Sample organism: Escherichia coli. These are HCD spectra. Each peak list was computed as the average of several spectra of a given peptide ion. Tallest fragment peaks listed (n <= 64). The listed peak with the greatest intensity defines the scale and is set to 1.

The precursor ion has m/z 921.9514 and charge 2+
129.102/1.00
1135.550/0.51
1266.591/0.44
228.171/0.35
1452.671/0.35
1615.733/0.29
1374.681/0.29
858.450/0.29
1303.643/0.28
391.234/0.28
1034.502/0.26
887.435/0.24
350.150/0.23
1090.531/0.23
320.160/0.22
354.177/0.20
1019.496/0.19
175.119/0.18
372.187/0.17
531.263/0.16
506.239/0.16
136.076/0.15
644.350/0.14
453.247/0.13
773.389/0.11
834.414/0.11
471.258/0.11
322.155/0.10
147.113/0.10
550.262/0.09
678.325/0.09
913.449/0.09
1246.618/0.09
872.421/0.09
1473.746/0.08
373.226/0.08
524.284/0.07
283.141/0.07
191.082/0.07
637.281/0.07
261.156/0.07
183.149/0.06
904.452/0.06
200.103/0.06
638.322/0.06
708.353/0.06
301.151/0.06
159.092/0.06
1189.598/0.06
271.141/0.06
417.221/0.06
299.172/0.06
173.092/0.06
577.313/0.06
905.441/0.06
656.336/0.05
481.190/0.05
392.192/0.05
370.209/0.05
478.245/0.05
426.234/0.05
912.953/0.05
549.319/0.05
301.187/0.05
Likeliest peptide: VKYWMTFNEINNQR (secure)
Elemental formula: C83H123N23O23S
Intensity explained: 47%
Backbone bonds with an ion: 12 of 13
From protein: 6-phospho-beta-glucosidase BglA (bglA, Q46829)
Location: 172-185
Organism: Escherichia coli
Order taken from the database: N12-Q13
Peak identities: y1 at 175.119, y3 at 417.221, y4 at 531.263, y5 at 644.350, y6 at 773.389, y7 at 887.435, y8 at 1034.502, y9 at 1135.550, y10 at 1266.591, y11 at 1452.671, y12 at 1615.733, y13++ at 872.421, b2 at 228.171, b3 at 391.234, b4 at 577.313, b5 at 708.353, b3-H2O at 373.226, a4 at 549.319, precursor-H2O++ at 912.953, int(YW-CO) at 322.155, int(YW) at 350.150, int(KYW) at 478.245, int(YWM) at 481.190, imm(Y) at 136.076, imm(W) at 159.092, precursor-H2O++ isotope at 913.449